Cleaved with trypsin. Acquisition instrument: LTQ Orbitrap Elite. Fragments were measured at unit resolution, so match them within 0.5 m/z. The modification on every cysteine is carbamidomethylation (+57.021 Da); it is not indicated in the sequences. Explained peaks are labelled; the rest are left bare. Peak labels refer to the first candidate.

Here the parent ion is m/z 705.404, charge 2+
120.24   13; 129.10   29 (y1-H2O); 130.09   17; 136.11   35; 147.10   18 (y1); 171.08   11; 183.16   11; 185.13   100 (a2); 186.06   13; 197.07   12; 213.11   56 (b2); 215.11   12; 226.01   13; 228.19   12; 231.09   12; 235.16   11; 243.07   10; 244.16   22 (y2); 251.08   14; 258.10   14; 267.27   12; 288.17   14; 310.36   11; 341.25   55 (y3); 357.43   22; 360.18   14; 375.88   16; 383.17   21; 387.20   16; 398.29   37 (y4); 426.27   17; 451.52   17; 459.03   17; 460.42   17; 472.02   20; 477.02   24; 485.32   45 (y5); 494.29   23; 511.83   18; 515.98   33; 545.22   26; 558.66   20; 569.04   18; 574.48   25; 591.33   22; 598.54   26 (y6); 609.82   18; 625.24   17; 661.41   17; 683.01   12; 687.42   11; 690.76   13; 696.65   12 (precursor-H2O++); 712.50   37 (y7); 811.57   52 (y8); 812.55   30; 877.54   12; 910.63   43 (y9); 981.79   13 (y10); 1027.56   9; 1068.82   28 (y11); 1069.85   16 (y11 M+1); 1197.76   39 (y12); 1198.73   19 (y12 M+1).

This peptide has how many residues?
14 residues in total.

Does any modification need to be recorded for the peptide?
None to report.

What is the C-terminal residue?
Residue: lysine (K).

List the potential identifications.
VIESAVVNISGPPK (prob. 0.99)